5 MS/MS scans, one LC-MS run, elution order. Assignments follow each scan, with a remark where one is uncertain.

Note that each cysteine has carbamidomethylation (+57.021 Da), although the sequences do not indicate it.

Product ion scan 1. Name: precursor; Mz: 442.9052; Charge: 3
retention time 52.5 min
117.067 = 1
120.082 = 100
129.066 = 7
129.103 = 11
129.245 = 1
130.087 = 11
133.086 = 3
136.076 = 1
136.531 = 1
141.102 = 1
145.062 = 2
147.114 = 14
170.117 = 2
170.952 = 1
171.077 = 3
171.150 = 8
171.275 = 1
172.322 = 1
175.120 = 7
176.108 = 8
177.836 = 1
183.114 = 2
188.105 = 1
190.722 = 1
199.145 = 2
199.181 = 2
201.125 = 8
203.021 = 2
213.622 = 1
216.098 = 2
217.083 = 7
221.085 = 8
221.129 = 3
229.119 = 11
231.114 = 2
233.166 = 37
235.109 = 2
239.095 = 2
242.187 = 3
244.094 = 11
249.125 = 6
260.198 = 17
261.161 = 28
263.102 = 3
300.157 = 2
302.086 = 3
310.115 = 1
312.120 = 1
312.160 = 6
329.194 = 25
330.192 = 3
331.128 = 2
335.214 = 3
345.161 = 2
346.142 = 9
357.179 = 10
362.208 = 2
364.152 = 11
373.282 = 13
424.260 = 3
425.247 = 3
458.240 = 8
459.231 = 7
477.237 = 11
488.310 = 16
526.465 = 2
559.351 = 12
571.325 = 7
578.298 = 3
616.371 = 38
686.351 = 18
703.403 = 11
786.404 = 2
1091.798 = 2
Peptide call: LFTN[Deamidated]FSGADLLK
Match probability: 99%
Backbone bonds with an ion: 10 of 11; Organism: Homo sapiens; Residues whose order the peaks leave open: L1-F2
Peak assignments:
- 117.067: int SG-CO
- 120.082: Imm-F
- 129.066: int GA
- 129.103: y1-H2O
- 130.087: y1-NH3
- 145.062: int SG
- 147.114: y1
- 201.125: int DL-CO
- 216.098: int SGA
- 217.083: int TN[Deamidated]
- 221.129: int FT-CO
- 229.119: int DL
- 231.114: int FT-H2O
- 233.166: a2
- 235.109: int FS
- 242.187: y2-H2O
- 244.094: int GAD
- 249.125: int FT
- 260.198: y2
- 261.161: b2
- 263.102: int N[Deamidated]F
- 300.157: int ADL
- 331.128: int SGAD
- 346.142: int FTN[Deamidated]-H2O
- 357.179: int GADL
- 362.208: b3
- 364.152: int FTN[Deamidated]
- 373.282: y3
- 459.231: b4-H2O
- 477.237: b4
- 488.310: y4
- 559.351: y5
- 616.371: y6
- 703.403: y7

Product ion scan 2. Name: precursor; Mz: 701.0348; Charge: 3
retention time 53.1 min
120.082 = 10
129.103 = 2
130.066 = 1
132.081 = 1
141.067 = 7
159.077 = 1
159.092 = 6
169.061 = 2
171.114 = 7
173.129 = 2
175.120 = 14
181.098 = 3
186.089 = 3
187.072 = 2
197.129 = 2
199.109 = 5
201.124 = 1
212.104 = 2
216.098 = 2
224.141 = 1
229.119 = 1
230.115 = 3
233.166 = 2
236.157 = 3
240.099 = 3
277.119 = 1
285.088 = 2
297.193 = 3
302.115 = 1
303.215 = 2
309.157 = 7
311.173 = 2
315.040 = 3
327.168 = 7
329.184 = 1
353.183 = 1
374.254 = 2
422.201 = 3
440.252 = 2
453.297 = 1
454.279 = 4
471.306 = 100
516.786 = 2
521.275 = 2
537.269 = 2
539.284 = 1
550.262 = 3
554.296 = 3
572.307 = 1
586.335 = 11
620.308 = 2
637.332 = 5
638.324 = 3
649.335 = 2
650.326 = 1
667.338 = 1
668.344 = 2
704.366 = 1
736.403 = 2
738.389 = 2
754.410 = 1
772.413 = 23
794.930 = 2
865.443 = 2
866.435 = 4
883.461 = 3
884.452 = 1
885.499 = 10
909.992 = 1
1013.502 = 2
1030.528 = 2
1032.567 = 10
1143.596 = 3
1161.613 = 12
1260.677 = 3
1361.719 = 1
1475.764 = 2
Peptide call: ANPTQLNTVEFLWDPAKR isolated at M+1
Match probability: 55%
Next best: ANPTQ[Deamidated]LNTVEFLWDPAKR (20%); AN[Deamidated]PTQLNTVEFLWDPAKR (10%)
Organism: Homo sapiens
Peak assignments, taking the likeliest candidate:
- 120.082: Imm-F
- 159.092: Imm-W
- 169.061: b2-NH3
- 171.114: int PT-CO
- 173.129: int TV-CO
- 175.120: y1
- 181.098: int PT-H2O
- 186.089: b2
- 199.109: int PT
- 201.124: int TV
- 212.104: int NP
- 216.098: int NT
- 229.119: int VE
- 230.115: int TQ
- 236.157: y4++
- 277.119: int EF
- 297.193: int PAK
- 302.115: int WD
- 303.215: y2
- 309.157: int PTQ-H2O
- 311.173: int LNT-H2O
- 327.168: int PTQ
- 329.184: int LNT
- 374.254: y3
- 440.252: int PTQL
- 453.297: y4-H2O
- 454.279: y4-NH3
- 471.306: y4
- 516.786: y8++
- 554.296: int PTQLN
- 572.307: y9-H2O++
- 586.335: y5
- 738.389: y12++
- 754.410: y6-H2O
- 772.413: y6
- 794.930: y13++
- 885.499: y7
- 1032.567: y8
- 1143.596: y9-H2O
- 1161.613: y9
- 1260.677: y10
- 1361.719: y11
- 1475.764: y12

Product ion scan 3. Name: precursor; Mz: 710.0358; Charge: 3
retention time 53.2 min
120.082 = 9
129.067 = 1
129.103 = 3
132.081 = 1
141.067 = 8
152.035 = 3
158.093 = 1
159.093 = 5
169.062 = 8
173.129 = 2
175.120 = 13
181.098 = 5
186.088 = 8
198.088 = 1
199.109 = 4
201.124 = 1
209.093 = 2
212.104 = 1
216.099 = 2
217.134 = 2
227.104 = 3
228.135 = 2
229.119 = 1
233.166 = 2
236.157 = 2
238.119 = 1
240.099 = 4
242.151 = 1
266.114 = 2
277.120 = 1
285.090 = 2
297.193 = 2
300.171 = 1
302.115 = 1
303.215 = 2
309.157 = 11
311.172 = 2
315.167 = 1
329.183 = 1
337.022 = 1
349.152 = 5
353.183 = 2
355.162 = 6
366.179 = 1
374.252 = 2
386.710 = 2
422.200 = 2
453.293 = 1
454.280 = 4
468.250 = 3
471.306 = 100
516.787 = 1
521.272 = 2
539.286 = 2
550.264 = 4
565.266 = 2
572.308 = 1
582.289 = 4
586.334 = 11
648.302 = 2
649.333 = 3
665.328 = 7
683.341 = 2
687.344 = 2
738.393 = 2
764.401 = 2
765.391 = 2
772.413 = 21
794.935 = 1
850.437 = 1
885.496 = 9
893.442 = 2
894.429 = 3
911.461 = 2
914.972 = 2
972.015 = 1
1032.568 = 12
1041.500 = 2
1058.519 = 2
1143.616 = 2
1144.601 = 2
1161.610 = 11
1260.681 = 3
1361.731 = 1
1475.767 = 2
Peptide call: [Acetyl]-TNPSQLNAVEFLWDPAKR
Match probability: 99%
Backbone bonds with an ion: 12 of 17; Organism: Homo sapiens; Residues whose order the peaks leave open: T1-P3, S4-L6, N7-A8
Peak assignments:
- 120.082: Imm-F
- 158.093: y1-NH3
- 159.093: Imm-W
- 175.120: y1
- 186.088: int NA
- 198.088: int SQ-H2O
- 201.124: int VE-CO
- 212.104: int NP
- 216.099: int SQ
- 228.135: int LN
- 229.119: int VE
- 236.157: y4++
- 240.099: b2-H2O
- 242.151: int QL
- 277.120: int EF
- 297.193: int PAK
- 300.171: int LW
- 302.115: int WD
- 303.215: y2
- 311.172: int SQL-H2O
- 329.183: int SQL
- 355.162: b3
- 374.252: y3
- 386.710: y6++
- 453.293: y4-H2O
- 454.280: y4-NH3
- 471.306: y4
- 516.787: y8++
- 572.308: y9-H2O++
- 586.334: y5
- 665.328: b6-H2O
- 683.341: b6
- 772.413: y6
- 885.496: y7
- 1032.568: y8
- 1161.610: y9
- 1260.681: y10

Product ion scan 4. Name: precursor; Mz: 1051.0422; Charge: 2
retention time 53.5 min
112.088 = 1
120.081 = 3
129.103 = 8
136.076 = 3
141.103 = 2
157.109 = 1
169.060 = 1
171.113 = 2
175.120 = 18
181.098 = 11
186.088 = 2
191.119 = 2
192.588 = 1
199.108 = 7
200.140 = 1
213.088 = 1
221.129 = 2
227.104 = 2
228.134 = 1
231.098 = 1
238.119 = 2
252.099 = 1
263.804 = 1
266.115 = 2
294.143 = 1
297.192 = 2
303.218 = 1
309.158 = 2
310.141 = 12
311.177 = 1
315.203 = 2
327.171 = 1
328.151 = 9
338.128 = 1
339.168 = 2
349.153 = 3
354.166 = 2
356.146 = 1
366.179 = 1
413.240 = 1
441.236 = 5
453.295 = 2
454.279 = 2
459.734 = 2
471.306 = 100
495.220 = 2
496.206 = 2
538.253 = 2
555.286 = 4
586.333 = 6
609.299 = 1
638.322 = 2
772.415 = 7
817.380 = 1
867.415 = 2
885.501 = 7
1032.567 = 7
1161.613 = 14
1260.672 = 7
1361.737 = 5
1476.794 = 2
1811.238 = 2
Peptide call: ANPTQ[Deamidated]LNTVEFLWDPAKR
Match probability: 95%
Backbone bonds with an ion: 11 of 17; Organism: Homo sapiens; Residues whose order the peaks leave open: A1-N2, P3-N7, P15-A16
Peak assignments:
- 112.088: Imm-R-NH3
- 120.081: Imm-F
- 157.109: y1-H2O
- 169.060: b2-NH3
- 171.113: int PT-CO
- 175.120: y1
- 181.098: int PT-H2O
- 186.088: b2
- 199.108: int PT
- 200.140: int AK
- 213.088: int DP
- 228.134: int LN
- 231.098: int TQ[Deamidated]
- 266.115: b3-NH3
- 297.192: int PAK
- 303.218: y2
- 310.141: int PTQ[Deamidated]-H2O
- 328.151: int PTQ[Deamidated]
- 366.179: b4-H2O
- 441.236: int PTQ[Deamidated]L
- 453.295: y4-H2O
- 454.279: y4-NH3
- 471.306: y4
- 495.220: b5-H2O
- 496.206: b5-NH3
- 586.333: y5
- 772.415: y6
- 885.501: y7
- 1032.567: y8
- 1161.613: y9
- 1260.672: y10
- 1361.737: y11

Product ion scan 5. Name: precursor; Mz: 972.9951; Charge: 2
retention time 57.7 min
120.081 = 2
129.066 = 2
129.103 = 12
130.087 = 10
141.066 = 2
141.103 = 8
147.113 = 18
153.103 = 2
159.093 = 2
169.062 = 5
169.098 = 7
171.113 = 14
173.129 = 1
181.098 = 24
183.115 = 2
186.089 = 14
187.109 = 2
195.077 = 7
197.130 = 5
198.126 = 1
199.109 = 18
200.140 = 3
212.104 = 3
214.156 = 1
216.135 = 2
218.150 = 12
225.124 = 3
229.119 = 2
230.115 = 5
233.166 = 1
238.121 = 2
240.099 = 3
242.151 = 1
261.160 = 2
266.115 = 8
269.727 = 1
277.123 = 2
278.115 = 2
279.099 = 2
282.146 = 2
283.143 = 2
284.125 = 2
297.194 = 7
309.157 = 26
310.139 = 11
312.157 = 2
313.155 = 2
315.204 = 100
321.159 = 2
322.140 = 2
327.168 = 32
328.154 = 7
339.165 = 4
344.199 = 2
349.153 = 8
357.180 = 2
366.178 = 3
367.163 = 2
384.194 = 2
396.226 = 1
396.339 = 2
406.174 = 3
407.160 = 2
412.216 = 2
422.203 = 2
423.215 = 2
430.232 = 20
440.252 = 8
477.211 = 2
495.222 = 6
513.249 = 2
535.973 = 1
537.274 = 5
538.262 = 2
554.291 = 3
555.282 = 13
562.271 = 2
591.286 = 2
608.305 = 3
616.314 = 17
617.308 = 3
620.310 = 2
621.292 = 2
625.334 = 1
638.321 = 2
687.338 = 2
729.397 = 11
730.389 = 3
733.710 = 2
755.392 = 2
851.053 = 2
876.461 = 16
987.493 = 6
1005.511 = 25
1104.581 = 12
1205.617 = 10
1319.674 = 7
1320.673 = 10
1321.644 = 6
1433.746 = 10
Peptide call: ANPTQLN[Deamidated]TVEFLWDPAK
Match probability: 98%
Backbone bonds with an ion: 15 of 16; Organism: Homo sapiens; Residues whose order the peaks leave open: A1-N2
Peak assignments:
- 120.081: Imm-F
- 129.103: y1-H2O
- 130.087: y1-NH3
- 141.103: int PA-CO
- 147.113: y1
- 159.093: Imm-W
- 169.062: b2-NH3
- 169.098: int PA
- 171.113: int PT-CO
- 181.098: int PT-H2O
- 186.089: b2
- 199.109: int PT
- 200.140: y2-H2O
- 212.104: int NP
- 214.156: int QL-CO
- 218.150: y2
- 229.119: int LN[Deamidated]
- 230.115: int TQ
- 233.166: int FL-CO
- 242.151: int QL
- 261.160: int FL
- 266.115: b3-NH3
- 283.143: b3
- 284.125: int DPA
- 297.194: y3-H2O
- 309.157: int PTQ-H2O
- 313.155: int NPT
- 315.204: y3
- 327.168: int PTQ
- 357.180: int QLN[Deamidated]
- 366.178: b4-H2O
- 367.163: b4-NH3
- 384.194: b4
- 412.216: y4-H2O
- 430.232: y4
- 440.252: int PTQL
- 495.222: b5-NH3
- 555.282: int PTQLN[Deamidated]
- 562.271: int FLWD
- 608.305: b6-NH3
- 616.314: y5
- 625.334: b6
- 729.397: y6
- 876.461: y7
- 987.493: y8-H2O
- 1005.511: y8
- 1104.581: y9
- 1205.617: y10
- 1320.673: y11
- 1433.746: y12

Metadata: Origin (species): Homo sapiens. The peptides result from digestion with trypsin. Fragmentation mode: HCD.